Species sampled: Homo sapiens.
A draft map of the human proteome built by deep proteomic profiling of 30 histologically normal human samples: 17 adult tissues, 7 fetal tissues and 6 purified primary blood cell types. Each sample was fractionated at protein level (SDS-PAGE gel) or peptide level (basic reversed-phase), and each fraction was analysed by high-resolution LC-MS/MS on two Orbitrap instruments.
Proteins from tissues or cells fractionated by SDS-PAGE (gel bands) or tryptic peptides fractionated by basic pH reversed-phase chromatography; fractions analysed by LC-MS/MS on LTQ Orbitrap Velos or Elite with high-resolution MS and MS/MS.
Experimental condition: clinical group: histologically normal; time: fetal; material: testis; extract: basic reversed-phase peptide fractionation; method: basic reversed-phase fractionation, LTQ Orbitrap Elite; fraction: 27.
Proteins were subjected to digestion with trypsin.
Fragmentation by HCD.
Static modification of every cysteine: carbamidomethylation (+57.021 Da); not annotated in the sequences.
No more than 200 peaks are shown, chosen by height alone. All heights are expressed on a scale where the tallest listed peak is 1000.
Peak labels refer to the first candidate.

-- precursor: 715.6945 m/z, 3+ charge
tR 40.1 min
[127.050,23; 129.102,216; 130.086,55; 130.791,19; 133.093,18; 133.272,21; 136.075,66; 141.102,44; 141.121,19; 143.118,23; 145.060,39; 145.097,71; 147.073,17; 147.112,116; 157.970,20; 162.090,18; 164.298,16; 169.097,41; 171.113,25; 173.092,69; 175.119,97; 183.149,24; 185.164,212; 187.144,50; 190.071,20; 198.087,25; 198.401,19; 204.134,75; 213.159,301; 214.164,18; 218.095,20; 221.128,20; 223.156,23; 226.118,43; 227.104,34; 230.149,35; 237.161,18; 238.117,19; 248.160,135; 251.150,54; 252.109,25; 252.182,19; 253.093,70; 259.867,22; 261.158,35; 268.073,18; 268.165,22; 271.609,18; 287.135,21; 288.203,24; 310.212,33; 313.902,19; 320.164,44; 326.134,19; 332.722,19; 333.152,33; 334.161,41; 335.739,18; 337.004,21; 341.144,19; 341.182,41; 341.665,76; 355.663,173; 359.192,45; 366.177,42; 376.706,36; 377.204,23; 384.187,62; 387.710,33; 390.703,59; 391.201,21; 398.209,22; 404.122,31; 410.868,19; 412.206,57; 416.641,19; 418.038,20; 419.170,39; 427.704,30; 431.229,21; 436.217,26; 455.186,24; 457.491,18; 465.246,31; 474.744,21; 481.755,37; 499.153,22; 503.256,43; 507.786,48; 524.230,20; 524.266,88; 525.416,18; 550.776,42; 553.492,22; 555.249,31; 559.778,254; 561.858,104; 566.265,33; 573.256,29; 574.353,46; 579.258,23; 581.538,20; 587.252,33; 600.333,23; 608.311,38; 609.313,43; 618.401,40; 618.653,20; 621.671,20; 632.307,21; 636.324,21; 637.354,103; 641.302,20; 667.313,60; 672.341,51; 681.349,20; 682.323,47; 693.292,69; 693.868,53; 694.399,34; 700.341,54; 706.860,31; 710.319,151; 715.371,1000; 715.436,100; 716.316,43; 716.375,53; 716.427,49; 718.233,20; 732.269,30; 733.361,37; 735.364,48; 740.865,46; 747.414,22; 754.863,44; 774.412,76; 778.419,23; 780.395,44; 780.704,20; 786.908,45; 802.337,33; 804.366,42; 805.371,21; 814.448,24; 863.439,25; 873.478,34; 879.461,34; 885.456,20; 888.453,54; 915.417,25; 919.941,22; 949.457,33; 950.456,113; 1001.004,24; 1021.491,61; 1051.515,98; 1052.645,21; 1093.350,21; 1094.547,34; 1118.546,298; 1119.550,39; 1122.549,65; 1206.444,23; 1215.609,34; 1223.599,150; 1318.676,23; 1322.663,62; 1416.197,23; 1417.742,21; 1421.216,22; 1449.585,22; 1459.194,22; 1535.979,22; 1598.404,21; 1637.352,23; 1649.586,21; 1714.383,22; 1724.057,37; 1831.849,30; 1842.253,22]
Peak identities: 147.11 y1, 248.16 y2, 524.27 y4, 637.35 y5, 774.41 y6, 387.71 y6 2+, 888.45 y7, 1051.52 y8, 1122.55 y9, 1223.60 y10, 1322.66 y11, 786.91 y13 2+, 1001.00 y17 2+, 145.06 b1, 573.26 b5, 287.14 b5 2+, 710.32 b6, 355.66 b6 2+, 412.21 b7 2+, 1094.55 b10, 754.86 b13 2+, 949.46 b16 2+, 129.10 y1-H2O, 130.09 y1-NH3, 230.15 y2-H2O, 359.19 y3-H2O, 436.22 y7-NH3 2+, 1417.74 y12-H2O, 198.09 b2-H2O, 555.25 b5-H2O, 693.29 b6-NH3, 503.26 b9-H2O 2+, 682.32 a6, 366.18 int. DHL, 465.25 int. DHLV, 136.08 immonium Y
Assignment: [+43.0058]-TANKDHLVTAYNHLFETK
Estimated probability: 99%
Formula: C95H145N27O30
Calculated monoisotopic mass: 2144.0651 Da
Share of listed intensity explained: 27%
Backbone bonds with an ion: 13 of 17